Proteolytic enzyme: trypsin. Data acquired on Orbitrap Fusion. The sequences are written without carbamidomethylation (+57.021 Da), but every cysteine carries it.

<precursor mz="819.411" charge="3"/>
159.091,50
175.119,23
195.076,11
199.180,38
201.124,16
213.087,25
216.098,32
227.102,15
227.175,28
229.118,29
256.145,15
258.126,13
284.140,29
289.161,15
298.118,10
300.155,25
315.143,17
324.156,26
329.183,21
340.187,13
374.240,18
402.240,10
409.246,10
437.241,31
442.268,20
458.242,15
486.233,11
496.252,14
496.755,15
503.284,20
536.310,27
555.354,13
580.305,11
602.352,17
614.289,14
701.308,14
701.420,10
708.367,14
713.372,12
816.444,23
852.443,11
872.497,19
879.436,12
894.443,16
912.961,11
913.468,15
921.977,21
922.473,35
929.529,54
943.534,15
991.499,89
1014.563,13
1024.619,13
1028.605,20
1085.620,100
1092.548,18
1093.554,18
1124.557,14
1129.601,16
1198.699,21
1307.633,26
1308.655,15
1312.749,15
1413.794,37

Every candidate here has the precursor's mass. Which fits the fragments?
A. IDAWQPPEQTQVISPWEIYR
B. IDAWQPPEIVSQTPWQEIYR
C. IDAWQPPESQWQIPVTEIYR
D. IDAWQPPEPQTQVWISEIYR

Option B.

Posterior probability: 0.99
Assignments:
175.119 y1
580.305 y4
708.367 y5
894.443 y6
991.499 y7
496.252 y7^2
1092.548 y8
1307.633 y10
921.977 y15^2
229.118 b2
300.155 b3
486.233 b4
614.289 b5
912.961 y15-H2O^2
913.468 y15-NH3^2
201.124 a2
458.242 a4
324.156 internal PPE
340.187 internal PEI
437.241 internal PPEI
536.310 internal PPEIV
159.091 immonium W
496.755 y7^2 13C
922.473 y15^2 13C
1093.554 y8 13C